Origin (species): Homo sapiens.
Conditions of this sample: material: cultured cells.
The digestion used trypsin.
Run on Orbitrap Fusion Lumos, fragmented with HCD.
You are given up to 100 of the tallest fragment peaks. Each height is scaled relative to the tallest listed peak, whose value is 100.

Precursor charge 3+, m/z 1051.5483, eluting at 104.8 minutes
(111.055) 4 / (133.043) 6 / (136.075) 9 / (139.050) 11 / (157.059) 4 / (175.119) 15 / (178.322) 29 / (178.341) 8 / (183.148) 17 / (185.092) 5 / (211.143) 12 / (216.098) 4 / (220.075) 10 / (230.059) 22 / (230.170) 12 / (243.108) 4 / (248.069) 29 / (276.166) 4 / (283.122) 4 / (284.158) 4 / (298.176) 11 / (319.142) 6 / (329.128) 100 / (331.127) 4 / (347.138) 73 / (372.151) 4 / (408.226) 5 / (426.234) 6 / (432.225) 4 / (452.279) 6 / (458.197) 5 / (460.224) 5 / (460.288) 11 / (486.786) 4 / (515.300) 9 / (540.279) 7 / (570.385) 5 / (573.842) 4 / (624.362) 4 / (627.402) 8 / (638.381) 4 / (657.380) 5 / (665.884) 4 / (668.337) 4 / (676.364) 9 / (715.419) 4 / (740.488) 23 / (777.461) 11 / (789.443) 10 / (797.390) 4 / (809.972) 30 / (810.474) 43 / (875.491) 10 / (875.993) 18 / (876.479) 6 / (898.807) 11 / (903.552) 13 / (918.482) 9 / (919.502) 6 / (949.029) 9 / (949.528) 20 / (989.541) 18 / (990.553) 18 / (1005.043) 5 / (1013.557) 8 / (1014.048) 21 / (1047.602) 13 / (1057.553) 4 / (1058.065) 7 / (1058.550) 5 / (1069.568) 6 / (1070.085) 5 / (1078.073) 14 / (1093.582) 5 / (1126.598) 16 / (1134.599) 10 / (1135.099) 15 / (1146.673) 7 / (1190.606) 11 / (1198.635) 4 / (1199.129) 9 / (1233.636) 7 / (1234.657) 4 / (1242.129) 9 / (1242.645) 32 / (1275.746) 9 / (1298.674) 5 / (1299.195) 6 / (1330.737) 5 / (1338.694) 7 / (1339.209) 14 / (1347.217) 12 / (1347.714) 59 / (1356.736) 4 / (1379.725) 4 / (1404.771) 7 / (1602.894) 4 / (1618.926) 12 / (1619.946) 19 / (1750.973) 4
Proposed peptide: C[Carbamidomethyl]SVLPLSQNQEFMPFVK[TMT6plex]ELSEALTR (confident, 99%)
Mods: carbamidomethylation on C1 and a TMT 6/10/11-plex tag on K17
Formula: C137[13C]4H227N34[15N]O42S2
Error: -0.6 ppm
Intensity explained: 52%
Bond coverage: 18 of 24
Protein match: Glycine--tRNA ligase (GARS1, P41250)
Location: 616-640
Order not shown by the fragments: C1-S2, N9-Q10, P14-V16, S20-E21, A22-L23
Ions assigned:
133.04 → a1
175.12 → y1
220.08 → a2
230.06 → b2-H2O
230.17 → intact tag
248.07 → b2
276.17 → y2
298.18 → internal PLS
319.14 → a3
329.13 → b3-H2O
347.14 → b3
372.15 → internal NQE
426.23 → internal PLSQ
432.23 → a4
458.20 → internal SQNQ
460.22 → b4
460.29 → y4
540.28 → internal PLSQN
638.38 → y9^2
668.34 → internal PLSQNQ
676.36 → y6
789.44 → y7
809.97 → y12^2
810.47 → y12^2 13C
875.49 → y13^2
875.99 → y13^2 13C
918.48 → y8
949.03 → y14^2
949.53 → y14^2 13C
1005.04 → y15-NH3^2
1013.56 → y15^2
1134.60 → y17^2
1135.10 → y17^2 13C
1198.64 → y18^2
1199.13 → y18^2 13C
1233.64 → y19-NH3^2
1242.13 → y19^2
1275.75 → y9
1298.67 → y20^2
1338.69 → y21-NH3^2
1347.22 → y21^2
1618.93 → y12